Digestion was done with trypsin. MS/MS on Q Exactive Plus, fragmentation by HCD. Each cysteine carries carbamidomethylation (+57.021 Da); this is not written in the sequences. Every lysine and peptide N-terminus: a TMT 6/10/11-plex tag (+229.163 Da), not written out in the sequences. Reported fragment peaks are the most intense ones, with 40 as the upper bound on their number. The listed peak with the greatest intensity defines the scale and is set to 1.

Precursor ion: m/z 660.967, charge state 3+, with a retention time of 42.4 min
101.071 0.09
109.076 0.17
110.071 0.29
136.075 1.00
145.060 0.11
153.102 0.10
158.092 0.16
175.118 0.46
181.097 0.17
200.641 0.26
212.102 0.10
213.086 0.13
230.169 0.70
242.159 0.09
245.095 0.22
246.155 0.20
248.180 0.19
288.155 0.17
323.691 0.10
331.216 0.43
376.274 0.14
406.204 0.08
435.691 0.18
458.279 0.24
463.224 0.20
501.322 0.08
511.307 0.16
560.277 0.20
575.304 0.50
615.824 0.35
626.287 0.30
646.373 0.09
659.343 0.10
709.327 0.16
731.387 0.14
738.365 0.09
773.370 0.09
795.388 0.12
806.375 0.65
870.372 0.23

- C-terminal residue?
  That is arginine (R).

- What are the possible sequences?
  TPM[Oxidation]YGSQTPM[Oxidation]YGSGSR
Assignment confidence: 0.99
Alternative assignments: none found

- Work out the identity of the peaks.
  101.071 -> Imm-Q, 136.075 -> Imm-Y, 145.060 -> internal GS, 158.092 -> y_1-NH3, 175.118 -> y_1, 230.169 -> tag ion, 245.095 -> internal PM[Oxidation], 331.216 -> b_1, 406.204 -> y_4, 435.691 -> y_8++, 463.224 -> y_5, 511.307 -> b_3-CH4SO, 575.304 -> b_3, 626.287 -> y_6, 709.327 -> y_7-CH4SO, 731.387 -> b_5-CH4SO, 738.365 -> b_4, 795.388 -> b_5, 806.375 -> y_8-CH4SO, 870.372 -> y_8

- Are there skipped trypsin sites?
  It has none.